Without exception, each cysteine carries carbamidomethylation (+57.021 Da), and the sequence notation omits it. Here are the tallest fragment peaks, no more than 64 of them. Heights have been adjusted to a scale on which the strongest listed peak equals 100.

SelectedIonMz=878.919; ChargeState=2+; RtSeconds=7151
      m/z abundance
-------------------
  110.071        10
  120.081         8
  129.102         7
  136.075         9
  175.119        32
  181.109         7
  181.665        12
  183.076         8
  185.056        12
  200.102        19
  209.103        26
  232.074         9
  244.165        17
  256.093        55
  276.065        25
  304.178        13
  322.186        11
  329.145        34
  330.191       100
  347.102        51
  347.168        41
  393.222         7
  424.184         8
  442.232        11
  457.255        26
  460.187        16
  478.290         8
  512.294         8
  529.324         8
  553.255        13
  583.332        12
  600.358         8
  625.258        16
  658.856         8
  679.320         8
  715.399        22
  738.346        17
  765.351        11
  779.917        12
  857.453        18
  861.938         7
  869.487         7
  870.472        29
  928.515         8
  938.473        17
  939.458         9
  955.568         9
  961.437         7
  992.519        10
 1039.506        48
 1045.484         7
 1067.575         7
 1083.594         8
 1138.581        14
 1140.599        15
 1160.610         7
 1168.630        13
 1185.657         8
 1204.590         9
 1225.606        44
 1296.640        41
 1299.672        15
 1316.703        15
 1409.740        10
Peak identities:
- 175.119: y1 +R
- 347.168: y3 +GD
- 625.258: y5 +YD
- 738.346: y6 +I
- 1039.506: y9 +TSL
- 1138.581: y10 +V
- 1225.606: y11 +S
- 1296.640: y12 +A
- 1409.740: y13 +L
- 276.065: b2 +DC
- 347.102: b3 +A
- 460.187: b4 +L
- 136.075: immonium Y
Putative peptide: DCALASVTSLIYDGDR at M+1 (probable)
PTMs: only the fixed ones
Monoisotopic mass: 1754.8145 Da
Cleavages seen: 10 of 15
Measured neutral mass: 1755.823 Da (M+1 peak)
Probable co-eluting peptide: AQEIMTELEIAPTRR/2 at m/z 879.46, with b2 200.102, b3 329.145, b4 442.232, y4 529.324, y5 600.358, y8 955.568, b9 1045.484, y10 1185.657, y11 1316.703

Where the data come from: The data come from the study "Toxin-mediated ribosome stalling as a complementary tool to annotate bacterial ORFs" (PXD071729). The sample was taken from Mycobacterium tuberculosis H37Rv. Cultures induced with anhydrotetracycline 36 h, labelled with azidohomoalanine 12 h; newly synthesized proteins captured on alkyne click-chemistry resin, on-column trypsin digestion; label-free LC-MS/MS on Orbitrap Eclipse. Proteolysis was carried out with trypsin. Recorded on Orbitrap Eclipse.